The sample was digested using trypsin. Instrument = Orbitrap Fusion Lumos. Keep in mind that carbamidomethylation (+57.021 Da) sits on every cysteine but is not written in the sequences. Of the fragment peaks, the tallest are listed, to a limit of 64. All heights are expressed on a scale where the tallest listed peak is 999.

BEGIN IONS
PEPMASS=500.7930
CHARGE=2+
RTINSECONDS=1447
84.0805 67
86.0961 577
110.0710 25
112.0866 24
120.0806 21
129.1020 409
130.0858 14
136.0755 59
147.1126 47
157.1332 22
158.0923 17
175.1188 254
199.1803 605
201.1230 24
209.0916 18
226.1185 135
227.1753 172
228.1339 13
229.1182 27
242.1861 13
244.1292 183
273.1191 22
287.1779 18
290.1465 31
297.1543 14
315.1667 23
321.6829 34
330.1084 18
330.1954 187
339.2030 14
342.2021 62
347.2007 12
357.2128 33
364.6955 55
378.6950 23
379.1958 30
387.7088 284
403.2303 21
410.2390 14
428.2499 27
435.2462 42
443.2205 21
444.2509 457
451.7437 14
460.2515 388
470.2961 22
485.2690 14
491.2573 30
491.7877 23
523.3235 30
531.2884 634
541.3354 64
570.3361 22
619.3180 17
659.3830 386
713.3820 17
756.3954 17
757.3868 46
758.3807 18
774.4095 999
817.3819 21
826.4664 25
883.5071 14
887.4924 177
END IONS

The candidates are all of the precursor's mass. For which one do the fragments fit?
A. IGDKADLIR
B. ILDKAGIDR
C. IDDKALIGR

Result: B, ILDKAGIDR. Number of matched b and y ions: 6 for A, 16 for B and 5 for C.

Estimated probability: 0.99
Annotated peaks: 774.4095 [y7], 531.2884 [y5], 199.1803 [a2], 86.0961 [imm(L/I)], 444.2509 [y8++], 460.2515 [y4], 659.3830 [y6], 387.7088 [y7++], 175.1188 [y1], 330.1954 [y6++], 244.1292 [internal DK], 887.4924 [y8], 227.1753 [b2], 84.0805 [imm(K-NH3)], 541.3354 [b5], 342.2021 [b3], 757.3868 [y7-NH3], 435.2462 [y8-H2O++], 321.6829 [y6-NH3++], 357.2128 [internal LDK], 290.1465 [y2], 379.1958 [y7-NH3++], 523.3235 [b5-H2O], 428.2499 [internal LDKA], 229.1182 [internal LD], 826.4664 [b8], 201.1230 [internal LD-CO], 112.0866 [imm(R-NH3)], 315.1667 [internal DKA], 491.7877 [precursor-H2O++], 470.2961 [b4], 273.1191 [y2-NH3], 403.2303 [y3], 443.2205 [y4-NH3], 756.3954 [y7-H2O], 158.0923 [y1-NH3]